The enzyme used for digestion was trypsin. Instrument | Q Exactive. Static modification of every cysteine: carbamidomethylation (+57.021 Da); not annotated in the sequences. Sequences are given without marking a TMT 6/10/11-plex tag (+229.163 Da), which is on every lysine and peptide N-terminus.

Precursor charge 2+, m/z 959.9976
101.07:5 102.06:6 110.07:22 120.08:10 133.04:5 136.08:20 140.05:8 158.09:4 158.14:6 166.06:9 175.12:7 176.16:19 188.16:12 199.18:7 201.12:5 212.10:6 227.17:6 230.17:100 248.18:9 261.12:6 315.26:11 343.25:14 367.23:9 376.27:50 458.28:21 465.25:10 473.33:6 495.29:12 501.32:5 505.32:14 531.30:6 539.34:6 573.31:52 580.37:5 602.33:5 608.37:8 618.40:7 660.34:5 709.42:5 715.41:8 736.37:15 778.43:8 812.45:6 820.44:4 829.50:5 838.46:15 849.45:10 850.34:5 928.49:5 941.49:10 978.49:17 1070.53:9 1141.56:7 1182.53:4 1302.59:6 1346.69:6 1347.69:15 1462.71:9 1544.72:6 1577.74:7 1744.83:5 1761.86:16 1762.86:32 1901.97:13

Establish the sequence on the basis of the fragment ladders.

The precursor is at m/z 959.9976, its charge is 2+, and its neutral mass is 1917.981 Da.

y fragments, read from the C-terminus, starting with one water and one proton (19.018):
y1 376.27: +357.25 = K(+229.16)
y2 505.32: +129.05 = E
y3 618.40: +113.08 = L/I
y4 778.43: +160.03 = C(+57.02)
y5 941.49: +163.06 = Y
y6 1070.53: +129.04 = E
y8 1346.69: +276.16 = a mass that would fit L/I + Y
The last y ion falls 572.30 short of MH+, which corresponds to residues not identified by this step

In the b series, reading runs from the N-terminus and begins at a proton (1.007):
b1 343.25: +342.24 = L/I with the terminal +229.16
b2 458.28: +115.03 = D
b3 573.31: +115.03 = D
b4 736.37: +163.06 = Y
b5 849.45: +113.08 = L/I
b6 978.49: +129.04 = E
b7 1141.56: +163.07 = Y

Result: LDDYIEYCLEK, 1917.980 Da (calculated). The mass differences alone cannot distinguish L from I.

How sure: 0.99
Annotation:
376.27: y1
505.32: y2
618.40: y3
778.43: y4
941.49: y5
1070.53: y6
1346.69: y8
343.25: b1
458.28: b2
573.31: b3
736.37: b4
849.45: b5
978.49: b6
1141.56: b7
315.26: a1
102.06: immonium E
133.04: immonium C(cam)
136.08: immonium Y
230.17: cleaved tag